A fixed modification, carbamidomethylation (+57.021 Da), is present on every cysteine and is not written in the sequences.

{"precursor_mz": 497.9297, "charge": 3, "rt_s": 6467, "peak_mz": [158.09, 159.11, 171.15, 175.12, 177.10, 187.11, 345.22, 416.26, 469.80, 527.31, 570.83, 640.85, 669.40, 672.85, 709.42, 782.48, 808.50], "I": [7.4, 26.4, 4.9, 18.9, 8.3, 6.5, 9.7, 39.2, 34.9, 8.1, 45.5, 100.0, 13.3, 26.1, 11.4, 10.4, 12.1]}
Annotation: 175.12 (y(1)), 345.22 (y(3)), 416.26 (y(4)), 669.40 (y(7)), 782.48 (y(8)), 469.80 (y(9)++), 527.31 (y(10)++), 570.83 (y(11)++), 672.85 (y(13)++), 158.09 (y(1)-NH3), 640.85 (y(13)-CH4SO++), 177.10 (a(2))
What it could be:
  FGM[+15.9949]SDRLGPVALGR (prob. 0.99)
Intensity explained: 84%
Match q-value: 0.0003
Observed mass: 1490.767 Da
Order not shown by the fragments: G2-M3, G8-V10, L12-G13

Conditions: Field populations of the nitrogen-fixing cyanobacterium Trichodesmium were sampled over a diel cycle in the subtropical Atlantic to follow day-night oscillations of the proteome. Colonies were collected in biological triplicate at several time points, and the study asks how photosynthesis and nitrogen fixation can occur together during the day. Sample conditions: organism: Trichodesmium; material: colonies of mixed morphology; setting: open ocean surface, subtropical Atlantic; extract: SDS protein extract, tryptic digest. Digestion of the proteins employed trypsin. These spectra were measured on Q Exactive HF.